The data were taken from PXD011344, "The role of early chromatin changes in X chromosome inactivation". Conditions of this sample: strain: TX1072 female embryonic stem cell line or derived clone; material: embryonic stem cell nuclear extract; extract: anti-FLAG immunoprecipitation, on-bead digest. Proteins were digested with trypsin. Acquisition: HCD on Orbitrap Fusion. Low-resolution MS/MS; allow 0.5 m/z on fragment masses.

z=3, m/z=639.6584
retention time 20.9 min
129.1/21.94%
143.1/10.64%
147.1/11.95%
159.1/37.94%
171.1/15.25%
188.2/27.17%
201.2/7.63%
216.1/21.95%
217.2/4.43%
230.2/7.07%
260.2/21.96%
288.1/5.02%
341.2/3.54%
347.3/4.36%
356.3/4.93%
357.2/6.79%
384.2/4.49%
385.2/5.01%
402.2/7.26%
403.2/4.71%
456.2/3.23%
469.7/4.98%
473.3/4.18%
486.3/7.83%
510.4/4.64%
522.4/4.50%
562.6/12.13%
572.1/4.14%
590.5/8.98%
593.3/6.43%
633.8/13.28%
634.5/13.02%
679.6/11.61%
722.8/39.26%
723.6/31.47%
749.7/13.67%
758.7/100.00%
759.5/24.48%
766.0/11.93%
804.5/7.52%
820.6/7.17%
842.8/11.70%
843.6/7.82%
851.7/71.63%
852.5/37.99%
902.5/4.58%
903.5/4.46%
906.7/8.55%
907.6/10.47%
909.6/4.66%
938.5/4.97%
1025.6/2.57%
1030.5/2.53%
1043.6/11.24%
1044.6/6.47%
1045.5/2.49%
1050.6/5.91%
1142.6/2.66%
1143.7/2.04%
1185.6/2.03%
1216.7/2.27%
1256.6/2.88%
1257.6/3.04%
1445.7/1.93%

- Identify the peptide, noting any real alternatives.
  NTWASSQVHTRYPEIK
Estimated confidence: 0.99

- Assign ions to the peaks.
  y1-H2O 129.1 | y1 147.1 | imm W 159.1 | a2 188.2 | b2 216.1 | y2 260.2 | b3-H2O 384.2 | b3-NH3 385.2 | b3 402.2 | b4-NH3 456.2 | b4 473.3 | y4 486.3 | y8 2+ 522.4 | y9 2+ 572.1 | p-H2O 3+ 633.8 | y11 2+ 679.6 | y12 2+ 722.8 | y13-H2O 2+ 749.7 | y13 2+ 758.7 | y14 2+ 851.7 | y7 906.7 | y8-H2O 1025.6 | y8 1043.6 | y8 M+1 1044.6 | y9 1142.6 | y9 M+1 1143.7

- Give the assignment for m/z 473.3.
  The ion b4 accounts for m/z 473.3: the first 4 residues (NTWA), charge 1+.

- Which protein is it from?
  ALMS1, centrosome and basal body associated (Alms1, A0A1D5RMI8), residues 516 to 531.

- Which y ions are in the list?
  y1, y2, y4, y7, y8, y9, y11, y12, y13 and y14.

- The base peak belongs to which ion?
  Identity of m/z 758.7: y13 2+ - the last 13 residues (ASSQVHTRYPEIK), charge 2+.